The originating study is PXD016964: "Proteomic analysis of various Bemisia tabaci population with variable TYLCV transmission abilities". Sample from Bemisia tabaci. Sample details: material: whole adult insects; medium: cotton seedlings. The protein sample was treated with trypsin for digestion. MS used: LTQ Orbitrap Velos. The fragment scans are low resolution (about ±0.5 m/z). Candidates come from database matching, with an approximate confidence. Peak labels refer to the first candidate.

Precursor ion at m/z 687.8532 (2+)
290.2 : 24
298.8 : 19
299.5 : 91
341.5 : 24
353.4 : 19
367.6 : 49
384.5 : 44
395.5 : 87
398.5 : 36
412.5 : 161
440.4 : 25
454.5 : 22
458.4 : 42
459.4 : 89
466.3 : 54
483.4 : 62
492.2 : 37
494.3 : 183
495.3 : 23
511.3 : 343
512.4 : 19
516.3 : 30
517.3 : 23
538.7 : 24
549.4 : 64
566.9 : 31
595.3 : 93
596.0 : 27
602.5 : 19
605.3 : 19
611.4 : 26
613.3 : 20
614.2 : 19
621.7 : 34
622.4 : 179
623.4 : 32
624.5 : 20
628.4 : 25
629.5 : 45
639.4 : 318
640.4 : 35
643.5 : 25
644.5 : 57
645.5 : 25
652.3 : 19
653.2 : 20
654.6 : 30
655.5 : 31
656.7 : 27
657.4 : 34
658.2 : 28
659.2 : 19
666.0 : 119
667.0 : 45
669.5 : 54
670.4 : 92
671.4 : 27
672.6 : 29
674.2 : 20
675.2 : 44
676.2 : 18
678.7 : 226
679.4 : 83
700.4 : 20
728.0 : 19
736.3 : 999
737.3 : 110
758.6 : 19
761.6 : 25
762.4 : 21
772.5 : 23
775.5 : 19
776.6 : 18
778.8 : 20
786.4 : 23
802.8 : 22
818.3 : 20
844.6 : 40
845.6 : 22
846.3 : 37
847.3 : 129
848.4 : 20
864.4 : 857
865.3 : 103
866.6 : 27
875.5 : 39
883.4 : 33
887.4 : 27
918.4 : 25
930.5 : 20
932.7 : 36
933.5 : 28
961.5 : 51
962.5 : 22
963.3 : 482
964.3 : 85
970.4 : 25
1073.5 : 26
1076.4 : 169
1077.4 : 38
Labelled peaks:
- y(2), 290.2
- y(4), 492.2
- y(6), 736.3
- y(7), 864.4
- y(8), 963.3
- y(9), 1076.4
- y(10)++, 595.3
- b(4), 412.5
- b(5), 511.3
- b(8), 883.4
- y(7)-H2O, 846.3
- y(7)-NH3, 847.3
- b(5)-NH3, 494.3
- a(5), 483.4
- b(6)-NH3 or y(5)-NH3, 622.4
- b(6) or y(5), 639.4
- precursor-H2O++, 678.7
- b(5)-NH3 13C, 495.3
- b(5) 13C, 512.4
- y(6) 13C, 737.3
- y(7)-NH3 13C, 848.4
- y(7) 13C, 865.3
- y(8) 13C, 964.3
- y(9) 13C, 1077.4
Shortlist:
#1 ANLLVQPFSDDR - 99%
Mods: none
Matched intensity: 65%
Backbone bonds with an ion: 7 of 11
Measured neutral mass: 1373.692 Da